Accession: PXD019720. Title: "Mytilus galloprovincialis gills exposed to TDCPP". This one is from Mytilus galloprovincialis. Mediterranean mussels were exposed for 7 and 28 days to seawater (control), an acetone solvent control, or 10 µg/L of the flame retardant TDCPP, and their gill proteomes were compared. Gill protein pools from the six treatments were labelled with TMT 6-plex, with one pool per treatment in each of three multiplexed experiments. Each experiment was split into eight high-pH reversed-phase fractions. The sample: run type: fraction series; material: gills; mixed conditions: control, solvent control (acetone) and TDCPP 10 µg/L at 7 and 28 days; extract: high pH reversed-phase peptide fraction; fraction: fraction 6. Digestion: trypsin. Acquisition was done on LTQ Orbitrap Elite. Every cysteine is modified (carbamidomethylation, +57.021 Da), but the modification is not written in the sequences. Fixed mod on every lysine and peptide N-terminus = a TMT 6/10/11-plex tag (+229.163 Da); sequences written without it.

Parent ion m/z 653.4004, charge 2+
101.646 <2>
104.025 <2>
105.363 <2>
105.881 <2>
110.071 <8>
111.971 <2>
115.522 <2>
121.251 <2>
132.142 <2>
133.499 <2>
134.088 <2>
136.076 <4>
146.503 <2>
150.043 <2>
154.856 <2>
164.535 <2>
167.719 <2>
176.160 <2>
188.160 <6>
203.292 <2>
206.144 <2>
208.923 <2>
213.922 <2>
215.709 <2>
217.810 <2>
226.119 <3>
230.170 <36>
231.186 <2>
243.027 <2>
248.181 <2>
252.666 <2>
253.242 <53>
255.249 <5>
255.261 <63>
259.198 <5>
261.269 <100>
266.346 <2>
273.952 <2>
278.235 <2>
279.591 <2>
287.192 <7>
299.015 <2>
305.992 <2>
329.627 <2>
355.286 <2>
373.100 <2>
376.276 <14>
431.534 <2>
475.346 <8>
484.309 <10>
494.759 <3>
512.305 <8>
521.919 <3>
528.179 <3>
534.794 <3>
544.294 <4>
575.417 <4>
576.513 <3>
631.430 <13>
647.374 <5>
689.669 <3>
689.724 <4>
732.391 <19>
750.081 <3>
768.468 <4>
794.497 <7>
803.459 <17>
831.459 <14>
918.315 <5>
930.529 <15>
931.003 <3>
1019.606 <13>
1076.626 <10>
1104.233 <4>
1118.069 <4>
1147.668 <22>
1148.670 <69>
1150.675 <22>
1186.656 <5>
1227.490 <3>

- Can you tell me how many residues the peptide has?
  Number of residues: 9.

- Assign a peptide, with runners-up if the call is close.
  1) GPGAYGVVK, probability 0.99

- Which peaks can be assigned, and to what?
  imm(Y) (136.08), cleaved tag (230.17), a1 (259.20), b1 (287.19), y1 (376.28), y2 (475.35), a4 (484.31), b4 (512.31), y4 (631.43), b6 (732.39), y5 (794.50), a7 (803.46), b7 (831.46), b8 (930.53), y8 (1019.61)

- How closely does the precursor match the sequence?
  By calculation the m/z is 653.4002, which means an error of +0.3 ppm.

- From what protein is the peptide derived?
  Dynein axonemal assembly factor 5 TPR repeats domain-containing protein (MGAL_10B021926, A0A8B6HS34), residues 495 to 503; number of other genes with the same peptide: 1.

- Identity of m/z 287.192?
  That's b1 at m/z 287.192, in other words the first residue (G), charge 1+.

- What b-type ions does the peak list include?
  b1, b4, b6, b7 and b8.